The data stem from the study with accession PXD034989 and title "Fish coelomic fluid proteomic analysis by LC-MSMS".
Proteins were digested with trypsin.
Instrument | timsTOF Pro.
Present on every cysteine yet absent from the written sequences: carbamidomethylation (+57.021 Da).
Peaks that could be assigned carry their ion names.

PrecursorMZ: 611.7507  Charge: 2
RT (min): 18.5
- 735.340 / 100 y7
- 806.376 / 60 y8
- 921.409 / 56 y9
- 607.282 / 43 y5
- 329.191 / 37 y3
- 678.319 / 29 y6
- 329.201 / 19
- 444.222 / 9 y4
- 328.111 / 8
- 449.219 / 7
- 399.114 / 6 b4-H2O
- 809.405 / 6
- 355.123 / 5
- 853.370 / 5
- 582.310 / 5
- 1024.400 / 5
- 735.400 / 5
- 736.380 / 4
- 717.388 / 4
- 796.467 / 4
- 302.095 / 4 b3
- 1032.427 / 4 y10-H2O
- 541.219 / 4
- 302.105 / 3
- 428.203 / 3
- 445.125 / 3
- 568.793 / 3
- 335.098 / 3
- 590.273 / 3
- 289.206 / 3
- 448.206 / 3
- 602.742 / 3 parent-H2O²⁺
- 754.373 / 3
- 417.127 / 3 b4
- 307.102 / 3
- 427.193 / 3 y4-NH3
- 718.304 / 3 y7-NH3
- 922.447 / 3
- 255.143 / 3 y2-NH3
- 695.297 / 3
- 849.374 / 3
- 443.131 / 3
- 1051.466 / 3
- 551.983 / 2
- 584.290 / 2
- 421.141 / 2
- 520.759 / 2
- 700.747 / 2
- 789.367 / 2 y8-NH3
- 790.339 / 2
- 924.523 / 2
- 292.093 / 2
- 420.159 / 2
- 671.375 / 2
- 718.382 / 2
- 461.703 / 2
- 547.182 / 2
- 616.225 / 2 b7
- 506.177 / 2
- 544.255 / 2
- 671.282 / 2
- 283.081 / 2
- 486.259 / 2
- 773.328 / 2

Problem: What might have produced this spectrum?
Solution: {"DGEDAGAYDGPR": "99%"}

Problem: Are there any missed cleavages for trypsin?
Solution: No missed cleavages.

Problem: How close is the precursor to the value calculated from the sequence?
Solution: m/z (calc) = 611.7522; error = -2.4 ppm.

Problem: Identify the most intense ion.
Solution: m/z 735.340, ion y7, the last 7 residues (GAYDGPR), charge 1+.